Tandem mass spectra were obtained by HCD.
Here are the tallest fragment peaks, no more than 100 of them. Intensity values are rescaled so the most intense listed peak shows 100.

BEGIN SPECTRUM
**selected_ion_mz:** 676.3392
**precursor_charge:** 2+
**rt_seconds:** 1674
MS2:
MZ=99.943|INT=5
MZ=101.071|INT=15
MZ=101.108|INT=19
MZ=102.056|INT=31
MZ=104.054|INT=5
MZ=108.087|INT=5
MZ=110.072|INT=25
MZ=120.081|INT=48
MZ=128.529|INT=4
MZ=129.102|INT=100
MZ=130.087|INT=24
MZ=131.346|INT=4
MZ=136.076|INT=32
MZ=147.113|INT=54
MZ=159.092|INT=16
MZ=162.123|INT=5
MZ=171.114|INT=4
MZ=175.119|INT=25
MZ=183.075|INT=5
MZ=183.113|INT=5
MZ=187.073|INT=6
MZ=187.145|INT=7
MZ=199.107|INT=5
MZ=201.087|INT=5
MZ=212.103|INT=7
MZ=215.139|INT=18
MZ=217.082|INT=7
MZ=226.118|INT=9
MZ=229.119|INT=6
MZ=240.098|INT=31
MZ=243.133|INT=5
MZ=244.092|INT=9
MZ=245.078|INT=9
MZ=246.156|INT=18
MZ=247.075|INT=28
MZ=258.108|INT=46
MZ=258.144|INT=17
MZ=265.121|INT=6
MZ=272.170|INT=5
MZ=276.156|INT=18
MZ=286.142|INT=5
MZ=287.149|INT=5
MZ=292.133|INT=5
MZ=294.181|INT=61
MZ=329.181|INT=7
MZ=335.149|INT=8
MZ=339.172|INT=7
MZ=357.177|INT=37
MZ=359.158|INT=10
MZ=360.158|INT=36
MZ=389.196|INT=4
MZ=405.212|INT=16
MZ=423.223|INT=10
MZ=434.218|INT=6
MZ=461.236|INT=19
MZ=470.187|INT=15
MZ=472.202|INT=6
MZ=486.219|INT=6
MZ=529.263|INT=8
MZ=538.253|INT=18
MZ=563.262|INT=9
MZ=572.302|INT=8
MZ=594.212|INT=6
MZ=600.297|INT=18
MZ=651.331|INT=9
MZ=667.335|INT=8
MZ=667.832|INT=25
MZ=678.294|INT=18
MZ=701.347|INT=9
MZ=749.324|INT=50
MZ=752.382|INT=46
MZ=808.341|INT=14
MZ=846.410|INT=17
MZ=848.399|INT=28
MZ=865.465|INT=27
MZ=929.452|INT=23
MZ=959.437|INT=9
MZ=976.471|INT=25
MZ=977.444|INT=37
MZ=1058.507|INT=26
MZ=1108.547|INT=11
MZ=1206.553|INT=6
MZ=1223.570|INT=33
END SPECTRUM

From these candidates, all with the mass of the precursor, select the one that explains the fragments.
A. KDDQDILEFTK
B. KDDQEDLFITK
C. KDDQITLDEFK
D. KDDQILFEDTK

Answer C: KDDQITLDEFK. For the b and y ions, the match counts are 5 for A, 5 for B, 14 for C and 7 for D.

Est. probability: 99%
What each peak is: 147.113 = y(1); 294.181 = y(2); 423.223 = y(3); 538.253 = y(4); 651.331 = y(5); 752.382 = y(6); 865.465 = y(7); 1108.547 = y(9); 1223.570 = y(10); 359.158 = b(3); 600.297 = b(5); 701.347 = b(6); 929.452 = b(8); 1058.507 = b(9); 129.102 = y(1)-H2O; 130.087 = y(1)-NH3; 405.212 = y(3)-H2O; 1206.553 = y(10)-NH3; 226.118 = b(2)-H2O; 470.187 = b(4)-NH3; 101.108 = a(1); 572.302 = a(5); 667.335 = precursor-H2O(2+); 667.832 = precursor-NH3(2+); 357.177 = int(DQI); 472.202 = int(DDQI); 101.071 = imm(Q); 102.056 = imm(E); 120.081 = imm(F)